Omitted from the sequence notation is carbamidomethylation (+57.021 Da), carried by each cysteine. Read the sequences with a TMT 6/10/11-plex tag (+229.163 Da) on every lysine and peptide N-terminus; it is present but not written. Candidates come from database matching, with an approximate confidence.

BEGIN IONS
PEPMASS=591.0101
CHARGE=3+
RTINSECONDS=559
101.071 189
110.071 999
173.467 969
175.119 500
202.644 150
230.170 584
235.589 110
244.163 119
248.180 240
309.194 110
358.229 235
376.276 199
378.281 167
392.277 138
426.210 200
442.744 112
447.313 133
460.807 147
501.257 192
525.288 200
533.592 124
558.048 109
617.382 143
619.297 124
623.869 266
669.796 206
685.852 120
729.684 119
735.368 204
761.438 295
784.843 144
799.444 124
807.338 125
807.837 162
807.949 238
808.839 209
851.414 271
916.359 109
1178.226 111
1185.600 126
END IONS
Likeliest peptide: KPVHPNDHVNR (0.90)
Mods: only the fixed ones; Formula: C72[13C]8H129N23[15N]2O20; Monoisotopic mass: 1770.0055 Da; Error: +1.7 ppm; Bonds covered: 4 of 10; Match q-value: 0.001; Observed mass: 1770.008 Da; Residues the ladder does not order: K1-V3, P5-D7, H8-N10
Labelled peaks: [(110.071, "H immonium"), (230.170, "whole tag"), (175.119, "y1"), (851.414, "y7"), (623.869, "b7²⁺"), (525.288, "y4"), (426.210, "y7²⁺"), (460.807, "b4²⁺"), (392.277, "b3²⁺")]

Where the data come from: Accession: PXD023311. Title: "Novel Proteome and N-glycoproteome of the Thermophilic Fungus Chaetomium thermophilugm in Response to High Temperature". Sampled organism(s): Thermochaetoides thermophila. Sample conditions: strain: CGMCC 3.17990; material: mycelium; medium: CCM medium; time: 3 days growth; temperature: 30, 50 and 55 °C mixed in one TMT set; fraction: 3. The protease used was trypsin. The instrument in this experiment was Q Exactive Plus; ions were fragmented by HCD.